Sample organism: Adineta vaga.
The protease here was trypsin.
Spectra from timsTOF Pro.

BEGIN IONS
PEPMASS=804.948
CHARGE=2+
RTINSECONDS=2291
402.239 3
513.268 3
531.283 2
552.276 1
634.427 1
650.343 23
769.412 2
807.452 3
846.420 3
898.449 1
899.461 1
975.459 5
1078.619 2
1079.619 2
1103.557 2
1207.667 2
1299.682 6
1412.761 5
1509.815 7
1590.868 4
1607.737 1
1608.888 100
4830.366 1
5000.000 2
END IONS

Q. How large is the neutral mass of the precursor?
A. Computed: 1607.881 Da. Method: (m/z − 1.00728) × 2.

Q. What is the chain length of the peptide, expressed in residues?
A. It has 15 residues.

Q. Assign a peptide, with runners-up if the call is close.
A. VPIPVKESIDEPSAK
Conf.: very high

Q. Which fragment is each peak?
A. [(402.239, "y4"), (531.283, "y5"), (846.420, "y8"), (975.459, "y9"), (1103.557, "y10"), (552.276, "y10++"), (1299.682, "y12"), (650.343, "y12++"), (1412.761, "y13"), (1509.815, "y14"), (634.427, "b6"), (1078.619, "b10"), (1207.667, "b11"), (513.268, "y5-H2O"), (1608.888, "prec")]

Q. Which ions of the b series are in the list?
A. b6, b10 and b11.

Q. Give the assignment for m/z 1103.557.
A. The peak at m/z 1103.557 comes from y10, that is, the last 10 residues (KESIDEPSAK), charge 1+.

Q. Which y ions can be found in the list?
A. y4, y5, y8, y9, y10, y12, y13 and y14.

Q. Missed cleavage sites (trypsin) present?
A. Missed cleavage count: 1; located after K6.